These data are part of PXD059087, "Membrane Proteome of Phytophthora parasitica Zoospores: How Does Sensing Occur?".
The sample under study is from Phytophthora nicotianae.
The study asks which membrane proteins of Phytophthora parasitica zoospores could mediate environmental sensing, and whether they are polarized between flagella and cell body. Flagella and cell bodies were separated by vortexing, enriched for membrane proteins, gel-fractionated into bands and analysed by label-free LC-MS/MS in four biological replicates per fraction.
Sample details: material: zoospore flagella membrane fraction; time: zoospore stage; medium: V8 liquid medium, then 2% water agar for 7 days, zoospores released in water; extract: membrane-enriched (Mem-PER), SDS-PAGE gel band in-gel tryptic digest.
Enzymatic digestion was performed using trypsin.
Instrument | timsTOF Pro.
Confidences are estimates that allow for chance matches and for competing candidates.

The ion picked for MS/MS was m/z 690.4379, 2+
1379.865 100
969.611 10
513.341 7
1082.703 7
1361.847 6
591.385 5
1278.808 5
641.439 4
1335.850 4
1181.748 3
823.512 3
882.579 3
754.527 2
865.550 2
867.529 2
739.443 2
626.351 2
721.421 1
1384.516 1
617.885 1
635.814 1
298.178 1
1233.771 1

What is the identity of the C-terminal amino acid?
Lysine [K].

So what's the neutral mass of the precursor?
(m/z − 1.00728) × 2 = 1378.861 Da.

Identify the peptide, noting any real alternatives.
TPVLSQLKPGVIK, probability 99%

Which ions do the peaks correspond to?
{"b3+": 298.178, "y5+": 513.341, "y11++": 591.385, "b6+": 626.351, "y6+": 641.439, "b7-H2O+": 721.421, "b7+": 739.443, "y7+": 754.527, "y8-NH3+": 865.550, "b8+": 867.529, "y8+": 882.579, "y9+": 969.611, "y10+": 1082.703, "y11+": 1181.748, "b12+": 1233.771, "y12+": 1278.808, "precursor+": 1379.865}

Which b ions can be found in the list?
b3, b6, b7, b8 and b12.

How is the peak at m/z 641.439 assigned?
Ion: y6+. m/z: 641.439. Corresponds to the last 6 residues (KPGVIK), charge 1+.